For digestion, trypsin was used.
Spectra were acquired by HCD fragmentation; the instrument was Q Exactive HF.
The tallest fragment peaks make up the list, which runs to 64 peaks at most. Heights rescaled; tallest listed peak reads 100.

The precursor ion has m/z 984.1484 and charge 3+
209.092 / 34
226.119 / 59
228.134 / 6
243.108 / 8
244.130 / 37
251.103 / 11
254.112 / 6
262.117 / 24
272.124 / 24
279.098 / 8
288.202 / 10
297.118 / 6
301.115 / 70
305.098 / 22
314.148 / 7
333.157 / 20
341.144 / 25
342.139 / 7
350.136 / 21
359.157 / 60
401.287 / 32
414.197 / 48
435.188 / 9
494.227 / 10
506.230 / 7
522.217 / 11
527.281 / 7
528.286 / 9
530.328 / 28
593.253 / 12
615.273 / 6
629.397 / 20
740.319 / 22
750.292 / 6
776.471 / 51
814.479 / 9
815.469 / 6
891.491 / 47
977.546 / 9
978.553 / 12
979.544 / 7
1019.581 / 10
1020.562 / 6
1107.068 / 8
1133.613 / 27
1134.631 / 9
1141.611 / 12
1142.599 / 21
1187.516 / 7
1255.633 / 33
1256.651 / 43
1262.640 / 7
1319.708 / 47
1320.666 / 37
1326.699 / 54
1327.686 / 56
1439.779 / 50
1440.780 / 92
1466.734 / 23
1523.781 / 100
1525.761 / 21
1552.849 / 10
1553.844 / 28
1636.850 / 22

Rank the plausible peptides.
DKDYAFNFANQLGFGENKDFVELLR (confident)

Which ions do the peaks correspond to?
226.119 b2-H2O, 244.130 b2, 262.117 internal GFG, 288.202 y2, 333.157 internal AFN, 341.144 b3-H2O, 350.136 internal DYA, 359.157 b3, 401.287 y3, 522.217 b4, 530.328 y4, 593.253 b5, 629.397 y5, 740.319 b6, 776.471 y6, 891.491 y7, 1019.581 y8, 1133.613 y9, 1319.708 y11, 1523.781 y13, 1636.850 y14
Looks chimeric with: NADLILANYYANEVLLR [z=2] - 301.115 b3, 414.197 b4, 527.281 b5, 814.479 y7